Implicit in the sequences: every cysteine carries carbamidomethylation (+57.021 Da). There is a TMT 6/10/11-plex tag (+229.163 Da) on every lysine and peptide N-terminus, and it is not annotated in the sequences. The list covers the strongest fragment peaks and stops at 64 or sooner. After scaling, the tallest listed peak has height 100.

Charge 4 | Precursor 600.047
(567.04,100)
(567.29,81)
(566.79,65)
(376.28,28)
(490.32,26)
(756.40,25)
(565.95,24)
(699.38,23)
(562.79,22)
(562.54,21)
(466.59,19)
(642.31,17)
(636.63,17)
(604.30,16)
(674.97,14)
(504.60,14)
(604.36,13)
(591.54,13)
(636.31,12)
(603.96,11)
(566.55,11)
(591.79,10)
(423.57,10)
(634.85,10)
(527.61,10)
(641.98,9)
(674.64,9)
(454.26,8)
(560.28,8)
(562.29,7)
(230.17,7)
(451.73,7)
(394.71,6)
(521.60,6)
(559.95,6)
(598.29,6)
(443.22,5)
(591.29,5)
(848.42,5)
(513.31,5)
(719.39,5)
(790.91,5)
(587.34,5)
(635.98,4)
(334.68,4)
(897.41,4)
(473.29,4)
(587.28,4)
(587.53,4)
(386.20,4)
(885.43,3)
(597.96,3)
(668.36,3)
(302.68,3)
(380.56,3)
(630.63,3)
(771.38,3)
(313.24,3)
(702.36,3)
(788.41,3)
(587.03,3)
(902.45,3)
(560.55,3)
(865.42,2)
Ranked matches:
#1 SHVDKNEENS(ph)DNNK (confident)
Elemental formula: C87[13C]12H161N25[15N]3O38P
Calculated monoisotopic mass: 2396.1578 Da
Intensity explained: 34%
Cleavages seen: 11 of 13
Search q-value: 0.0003
Protein match: Pre-mRNA-processing-splicing factor 8, putative (PF3D7_0405400, Q8I1X5)
Protein positions: 1806-1819
Order not fixed by the main ion series: S1-H2, V3-D4
What each peak is: 230.17 is tag ion | 302.68 is y3²⁺ | 334.68 is b4²⁺ | 376.28 is y1 | 380.56 is b6³⁺ | 394.71 is y5-H3PO4²⁺ | 423.57 is b7³⁺ | 451.73 is y6-H3PO4²⁺ | 454.26 is b2 | 466.59 is b8³⁺ | 473.29 is y2-NH3 | 490.32 is y2 | 504.60 is b9³⁺ | 513.31 is b5²⁺ | 587.34 is y3-NH3 | 604.36 is y3 | 634.85 is b7²⁺ | 668.36 is b4 | 674.64 is b13³⁺ | 674.97 is b13³⁺ isotope | 699.38 is b8²⁺ | 702.36 is y4-NH3 | 719.39 is y4 | 756.40 is b9²⁺ | 788.41 is y5-H3PO4 | 790.91 is b10-H3PO4²⁺ | 848.42 is b11-H3PO4²⁺ | 897.41 is b11²⁺ | 902.45 is y6-H3PO4

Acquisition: The sample comes from Plasmodium falciparum 3D7. Recorded for this sample: strain: 3D7 DiCre PP7-HA:loxP; material: schizonts (saponin-lysed parasite pellet); medium: RPMI 1640 with Albumax II in human erythrocytes; extract: SMOAC phosphopeptide enrichment, basic reversed-phase fractionation; tmt channels: vehicle (DMSO) vs rapamycin-induced PP7 disruption, 5 each; fraction: fraction 4. The proteins underwent trypsin digestion. Precursors were fragmented using CID; instrument: Orbitrap Eclipse.